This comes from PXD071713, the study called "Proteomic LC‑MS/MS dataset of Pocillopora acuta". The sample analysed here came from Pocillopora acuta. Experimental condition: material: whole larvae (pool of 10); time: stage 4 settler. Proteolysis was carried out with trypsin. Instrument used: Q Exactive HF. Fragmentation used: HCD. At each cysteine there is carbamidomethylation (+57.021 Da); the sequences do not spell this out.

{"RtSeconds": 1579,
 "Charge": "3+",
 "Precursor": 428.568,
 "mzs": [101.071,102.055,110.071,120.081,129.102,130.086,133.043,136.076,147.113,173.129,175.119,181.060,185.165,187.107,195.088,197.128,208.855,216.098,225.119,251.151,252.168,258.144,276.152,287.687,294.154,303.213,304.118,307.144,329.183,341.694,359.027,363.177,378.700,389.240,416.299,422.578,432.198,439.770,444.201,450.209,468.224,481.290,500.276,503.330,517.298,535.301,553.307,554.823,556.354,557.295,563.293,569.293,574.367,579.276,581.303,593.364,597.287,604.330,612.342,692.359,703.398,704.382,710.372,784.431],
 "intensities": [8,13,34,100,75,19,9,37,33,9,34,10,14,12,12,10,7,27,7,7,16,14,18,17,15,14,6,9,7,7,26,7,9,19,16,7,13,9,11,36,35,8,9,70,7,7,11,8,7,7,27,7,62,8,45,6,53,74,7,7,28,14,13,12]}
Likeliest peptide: HGVSSLVSQIEK
Confidence in the match: 0.99
Calculated monoisotopic mass: 1282.6881 Da
Bond coverage: 9 of 11
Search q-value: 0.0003
Observed mass: 1282.682 Da
Fragment ions: 129.10 y1-H2O, 604.33 y5, 581.30 b6, 450.21 b5-H2O, 468.22 b5, 110.07 imm(H), 147.11 y1, 703.40 y6, 563.29 b6-H2O, 389.24 y3, 130.09 y1-NH3, 276.15 y2, 294.15 b3, 258.14 y2-H2O, 102.06 imm(E), 195.09 b2, 553.31 a6, 500.28 y4-NH3, 101.07 imm(Q), 517.30 y4, 569.29 b11²⁺, 363.18 b4-H2O, 329.18 internal SQI